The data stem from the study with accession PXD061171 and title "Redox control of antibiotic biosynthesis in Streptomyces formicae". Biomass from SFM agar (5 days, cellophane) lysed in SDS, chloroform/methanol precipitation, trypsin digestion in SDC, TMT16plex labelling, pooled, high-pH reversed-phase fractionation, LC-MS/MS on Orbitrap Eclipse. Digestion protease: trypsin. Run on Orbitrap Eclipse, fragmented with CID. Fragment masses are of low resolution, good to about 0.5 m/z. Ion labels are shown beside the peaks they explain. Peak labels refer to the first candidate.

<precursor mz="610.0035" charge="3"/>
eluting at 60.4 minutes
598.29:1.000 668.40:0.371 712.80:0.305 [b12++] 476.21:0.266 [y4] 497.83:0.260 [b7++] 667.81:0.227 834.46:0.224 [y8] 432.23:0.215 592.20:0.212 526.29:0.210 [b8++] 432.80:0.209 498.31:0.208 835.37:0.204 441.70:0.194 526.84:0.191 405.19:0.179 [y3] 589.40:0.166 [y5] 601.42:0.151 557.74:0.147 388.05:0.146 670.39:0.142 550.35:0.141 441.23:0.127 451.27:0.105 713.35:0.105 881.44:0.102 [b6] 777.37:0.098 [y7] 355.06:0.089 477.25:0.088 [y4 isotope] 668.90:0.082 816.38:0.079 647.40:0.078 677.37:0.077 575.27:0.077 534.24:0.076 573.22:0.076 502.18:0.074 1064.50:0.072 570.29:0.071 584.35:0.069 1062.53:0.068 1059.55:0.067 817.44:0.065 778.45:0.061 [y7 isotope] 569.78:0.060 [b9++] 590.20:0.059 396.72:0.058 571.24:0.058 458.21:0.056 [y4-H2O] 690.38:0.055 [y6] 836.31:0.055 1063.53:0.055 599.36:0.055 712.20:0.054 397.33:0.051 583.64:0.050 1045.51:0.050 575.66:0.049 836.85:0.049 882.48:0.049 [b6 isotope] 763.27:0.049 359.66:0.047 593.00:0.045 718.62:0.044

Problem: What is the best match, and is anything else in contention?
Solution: [TMTpro]-TTTTTALGSTLATER 99%